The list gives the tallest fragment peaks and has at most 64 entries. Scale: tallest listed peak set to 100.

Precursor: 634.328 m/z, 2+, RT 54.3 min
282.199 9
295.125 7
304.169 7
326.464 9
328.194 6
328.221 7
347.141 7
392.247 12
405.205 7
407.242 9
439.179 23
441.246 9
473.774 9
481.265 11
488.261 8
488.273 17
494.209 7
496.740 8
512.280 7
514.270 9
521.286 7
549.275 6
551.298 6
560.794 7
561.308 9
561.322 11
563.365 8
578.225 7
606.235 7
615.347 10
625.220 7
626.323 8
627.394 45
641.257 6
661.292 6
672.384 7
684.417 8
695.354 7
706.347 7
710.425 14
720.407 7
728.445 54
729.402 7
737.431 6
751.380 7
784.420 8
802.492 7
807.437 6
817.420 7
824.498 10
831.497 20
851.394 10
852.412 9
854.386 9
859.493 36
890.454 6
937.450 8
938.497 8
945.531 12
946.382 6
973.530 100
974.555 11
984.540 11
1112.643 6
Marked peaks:
y2 295.125
b9(2+) 560.794
b5 627.394
y5 641.257
b6-18 710.425
b6 728.445
y7 851.394
b7 859.493
a8 945.531
b8 973.530
Rank 1: FRLPLTMNFE
P(correct): 99%
Formula: C59H90N14O15S
Matched intensity: 39%

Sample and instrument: The specimen is from Chryseobacterium nematophagum. Sample details: material: culture supernatant (secreted proteins); genotype: wild type; time: overnight culture; extract: TCA precipitation. The digestion used trypsin. Instrument for these spectra: timsTOF HT.